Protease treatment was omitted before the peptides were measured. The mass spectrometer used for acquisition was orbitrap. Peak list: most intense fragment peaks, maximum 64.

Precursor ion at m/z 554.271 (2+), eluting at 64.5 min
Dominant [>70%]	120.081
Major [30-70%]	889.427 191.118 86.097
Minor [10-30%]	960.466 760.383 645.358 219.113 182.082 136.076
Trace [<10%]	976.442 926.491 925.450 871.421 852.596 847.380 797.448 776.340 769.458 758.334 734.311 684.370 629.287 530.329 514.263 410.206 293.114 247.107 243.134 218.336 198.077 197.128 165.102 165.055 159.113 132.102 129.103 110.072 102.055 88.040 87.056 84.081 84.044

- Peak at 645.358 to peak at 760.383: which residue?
  With a residue mass of 115.027, aspartate (D) matches the gap of 115.025.

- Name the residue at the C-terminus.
  Leucine or isoleucine, written L/I.

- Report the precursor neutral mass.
  1106.527 Da, the result of (m/z minus 1.00728) times 2.

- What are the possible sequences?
  FAEDDRIEL, probability 99%

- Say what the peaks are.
  y(1) 132.10
y(4) 530.33
y(5) 645.36
y(6) 760.38
y(7) 889.43
y(8) 960.47
b(2) 219.11
b(6) 734.31
b(8) 976.44
y(2)-H2O 243.13
y(7)-H2O 871.42
a(2) 191.12
int(DRIE) 514.26
E-H2O immonium 84.04
L/I immonium 86.10
D immonium 88.04
E immonium 102.06
F immonium 120.08

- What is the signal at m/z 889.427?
  m/z: 889.427 | Ion: y(7) | Description: the last 7 residues (EDDRIEL), charge 1+

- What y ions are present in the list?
  y1, y4, y5, y6, y7 and y8.

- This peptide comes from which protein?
  Meiosis-specific nuclear structural protein 1 (MNS1, Q8NEH6), residues 383 to 391.

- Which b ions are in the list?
  b2, b6 and b8.